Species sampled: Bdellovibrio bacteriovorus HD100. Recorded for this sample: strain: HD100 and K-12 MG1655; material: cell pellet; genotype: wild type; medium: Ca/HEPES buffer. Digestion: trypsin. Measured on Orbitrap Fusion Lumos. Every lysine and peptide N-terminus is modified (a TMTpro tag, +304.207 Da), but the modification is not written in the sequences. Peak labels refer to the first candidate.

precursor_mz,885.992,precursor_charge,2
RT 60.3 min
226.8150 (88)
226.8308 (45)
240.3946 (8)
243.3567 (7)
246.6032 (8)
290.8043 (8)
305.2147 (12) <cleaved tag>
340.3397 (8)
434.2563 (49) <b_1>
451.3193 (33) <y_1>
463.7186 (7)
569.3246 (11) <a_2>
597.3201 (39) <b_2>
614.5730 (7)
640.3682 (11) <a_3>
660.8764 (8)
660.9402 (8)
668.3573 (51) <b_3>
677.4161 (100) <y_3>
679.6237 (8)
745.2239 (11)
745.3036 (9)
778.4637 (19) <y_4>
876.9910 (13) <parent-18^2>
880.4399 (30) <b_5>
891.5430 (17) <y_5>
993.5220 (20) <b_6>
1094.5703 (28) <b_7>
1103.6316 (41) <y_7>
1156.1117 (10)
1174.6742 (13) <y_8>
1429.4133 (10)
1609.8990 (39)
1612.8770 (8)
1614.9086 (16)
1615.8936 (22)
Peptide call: EYAPDLTPEK
Confidence: 0.99
Elemental formula: C68[13C]14H129N13[15N]4O25; Calculated mass: 1769.9697 Da; Intensity explained: 59%; From protein: 3-oxoacid CoA-transferase subunit B (Bd2097, Q6MLB7); Position in protein: 189-198; Protein's organism: Bdellovibrio bacteriovorus